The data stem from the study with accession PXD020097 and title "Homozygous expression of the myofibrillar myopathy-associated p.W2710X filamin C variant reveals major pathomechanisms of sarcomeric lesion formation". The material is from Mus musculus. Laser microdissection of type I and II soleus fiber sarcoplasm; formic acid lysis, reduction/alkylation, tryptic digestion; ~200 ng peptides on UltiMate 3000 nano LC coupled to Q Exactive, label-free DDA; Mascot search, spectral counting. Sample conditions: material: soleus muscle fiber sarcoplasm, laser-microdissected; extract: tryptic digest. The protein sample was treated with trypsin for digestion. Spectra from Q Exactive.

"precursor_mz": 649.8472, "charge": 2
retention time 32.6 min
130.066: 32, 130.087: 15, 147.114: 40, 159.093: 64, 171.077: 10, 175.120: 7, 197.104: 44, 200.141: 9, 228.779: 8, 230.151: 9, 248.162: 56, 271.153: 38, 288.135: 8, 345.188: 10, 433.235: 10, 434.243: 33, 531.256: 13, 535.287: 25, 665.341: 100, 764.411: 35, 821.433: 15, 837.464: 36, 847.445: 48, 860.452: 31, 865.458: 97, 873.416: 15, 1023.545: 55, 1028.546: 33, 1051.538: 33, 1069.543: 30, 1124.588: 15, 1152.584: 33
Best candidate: (+57.02)-GRPAPEVTWTK
Match probability: 65%
Not ruled out: none found
Neutral mass: 1297.680 Da
Explained peaks: 665.341 is b6; 865.458 is b8; 159.093 is W immonium; 248.162 is y2; 1023.545 is a9; 847.445 is b8-18; 147.114 is y1; 271.153 is b2; 837.464 is a8; 764.411 is b7; 1028.546 is y9; 1051.538 is b9; 434.243 is y3; 1152.584 is b10; 860.452 is y7; 535.287 is y4; 130.087 is y1-17; 1124.588 is a10; 433.235 is b8(2+); 230.151 is y2-18; 288.135 is internal-TW